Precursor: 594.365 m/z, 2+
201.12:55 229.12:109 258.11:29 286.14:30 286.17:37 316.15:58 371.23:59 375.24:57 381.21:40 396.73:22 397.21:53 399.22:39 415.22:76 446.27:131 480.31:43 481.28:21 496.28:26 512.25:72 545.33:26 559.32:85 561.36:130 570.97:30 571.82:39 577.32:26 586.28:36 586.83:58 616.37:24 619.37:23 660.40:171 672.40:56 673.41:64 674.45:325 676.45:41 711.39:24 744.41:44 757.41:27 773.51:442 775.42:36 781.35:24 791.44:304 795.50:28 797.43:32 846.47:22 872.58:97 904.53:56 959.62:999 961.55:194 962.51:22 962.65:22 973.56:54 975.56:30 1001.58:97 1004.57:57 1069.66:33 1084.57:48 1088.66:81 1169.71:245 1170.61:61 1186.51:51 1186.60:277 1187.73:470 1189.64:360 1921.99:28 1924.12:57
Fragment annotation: 561.36 y4 | 674.45 y5 +I | 773.51 y6 +V | 872.58 y7 +V | 959.62 y8 +S | 480.31 y8^2+ | 1088.66 y9 +E | 229.12 b2 +VE | 316.15 b3 +S | 415.22 b4 +V | 397.21 b4-18 | 201.12 a2 | 1187.73 precursor
ID: VESVVIK(hib)SLK
Match confidence: low
Other possibilities: VESVVIKSLK(hib) (very low)
The doubt is over which residue is modified.
Protein: Myoferlin (Myof, Q69ZN7); Organism: Mus musculus

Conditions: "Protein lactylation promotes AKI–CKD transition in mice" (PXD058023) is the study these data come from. The sample is from Mus musculus. The sample: material: kidney. The protease here was trypsin. The instrument in this experiment was timsTOF Pro. The peak lists were processed by MaxQuant, which moves fragments of known charge to their 1+ m/z.